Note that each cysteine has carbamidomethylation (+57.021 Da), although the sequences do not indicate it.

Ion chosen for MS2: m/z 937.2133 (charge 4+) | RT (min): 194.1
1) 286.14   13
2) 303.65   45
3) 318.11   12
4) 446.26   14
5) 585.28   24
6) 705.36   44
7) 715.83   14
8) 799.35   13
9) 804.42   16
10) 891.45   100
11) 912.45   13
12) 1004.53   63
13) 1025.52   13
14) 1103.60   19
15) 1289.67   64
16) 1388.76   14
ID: GLAMDPDVLLFDEPTSALDPEMVGEVLSVMQDLAK (confidence 0.90)
PTMs: none; Elemental formula: C164H265N37O56S3; Monoisotopic mass: 3744.8188 Da; Precursor error: +1.4 ppm; Explained intensity: 88%; Backbone bonds with an ion: 11 of 34; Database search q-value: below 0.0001; Protein's organism: Streptococcus mutans
Ions assigned: 891.45 is y8; 1289.67 is y12; 1004.53 is y9; 705.36 is y6; 585.28 is internal PTSALD; 1103.60 is y10; 804.42 is y7; 1388.76 is y13; 446.26 is y4; 799.35 is b8; 1025.52 is b10; 286.14 is internal PTS; 912.45 is b9; 318.11 is internal AMD

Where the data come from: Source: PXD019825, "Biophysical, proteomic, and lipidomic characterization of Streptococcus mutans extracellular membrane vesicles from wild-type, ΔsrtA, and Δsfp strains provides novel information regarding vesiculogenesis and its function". The sample was obtained from Streptococcus mutans serotype C. Experimental condition: material: cytoplasmic membrane; medium: Terleckyj defined medium; genotype: sfp deletion. The sample was digested using trypsin. Instrument of acquisition: Q Exactive HF.